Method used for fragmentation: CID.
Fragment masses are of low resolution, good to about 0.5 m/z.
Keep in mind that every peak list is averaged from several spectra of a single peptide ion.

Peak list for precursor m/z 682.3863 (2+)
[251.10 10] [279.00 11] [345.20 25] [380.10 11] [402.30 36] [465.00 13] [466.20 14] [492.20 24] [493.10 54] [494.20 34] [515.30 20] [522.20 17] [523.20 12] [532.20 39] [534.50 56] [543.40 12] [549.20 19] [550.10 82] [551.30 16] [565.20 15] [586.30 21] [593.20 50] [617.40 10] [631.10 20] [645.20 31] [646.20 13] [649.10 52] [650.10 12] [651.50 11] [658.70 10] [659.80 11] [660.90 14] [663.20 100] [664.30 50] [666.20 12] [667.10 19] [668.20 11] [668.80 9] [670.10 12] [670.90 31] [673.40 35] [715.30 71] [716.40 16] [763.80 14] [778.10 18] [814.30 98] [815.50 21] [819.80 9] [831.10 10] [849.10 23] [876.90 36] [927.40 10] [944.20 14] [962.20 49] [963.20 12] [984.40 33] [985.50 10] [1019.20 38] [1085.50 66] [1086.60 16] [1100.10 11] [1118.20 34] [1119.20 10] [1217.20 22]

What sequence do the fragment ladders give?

With m/z 682.3863 and charge 2+, the precursor has a neutral mass of 1362.758 Da.

Stepping through the y ions from the C-terminus, beginning from water plus a proton (19.018):
y? 345.20: +326.18 = possibly Y + Y
y? 402.30: +57.10 = G
y? 515.30: +113.00 = L/I
y? 586.30: +71.00 = A
y? 715.30: +129.00 = E
y? 814.30: +99.00 = V
y? 927.40: +113.10 = L/I
y? 984.40: +57.00 = G
y? 1085.50: +101.10 = T
From the final y ion to the whole peptide (MH+): 278.27 = a gap that fits D + Y, or F + M, or M + M(+15.99) (order open)

b ladder from the N-terminus, baseline proton = 1.007:
b2 279.00: +277.99 = a gap that fits D + Y, or F + M, or M + M(+15.99) (order open)
b3 380.10: +101.10 = T
b5 550.10: +170.00 = a gap that fits A + V, or G + L/I (order open)
b6 649.10: +99.00 = V
b7 778.10: +129.00 = E
b8 849.10: +71.00 = A
b9 962.20: +113.10 = L/I
b10 1019.20: +57.00 = G
b11 1118.20: +99.00 = V
MH+ minus water minus the last b ion: 227.55 = a gap that fits A + R, or K/Q + V, or L/I + N (order open)

So far the sequence reads [277.99]TGLVEALGV[227.55], with masses in place of the unread parts. Any L could be I.

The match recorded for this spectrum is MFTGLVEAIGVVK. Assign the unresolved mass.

MF weighs 278.109, for the gap of 277.99.
VK weighs 227.163, for the gap of 227.55.
Whole peptide: calculated 1362.758 Da, measured 1362.758.

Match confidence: near certain
Labelled peaks: a(2) 251.10, b(2) 279.00, y(3) 345.20, b(3) 380.10, y(4) 402.30, y(10)^2 493.10, y(5) 515.30, a(5) 522.20, b(5)-H2O 532.20, y(11)^2 543.40, b(5) 550.10, y(6) 586.30, b(6)-H2O 631.10, b(6) 649.10, b(6) M+1 650.10, precursor-H2O^2 673.40, y(7) 715.30, y(7) M+1 716.40, b(7) 778.10, y(8) 814.30, b(8)-H2O 831.10, b(8) 849.10, y(9) 927.40, b(9)-H2O 944.20, b(9) 962.20, b(9) M+1 963.20, y(10) 984.40, y(10) M+1 985.50, b(10) 1019.20, y(11) 1085.50, y(11) M+1 1086.60, b(11) 1118.20, b(11) M+1 1119.20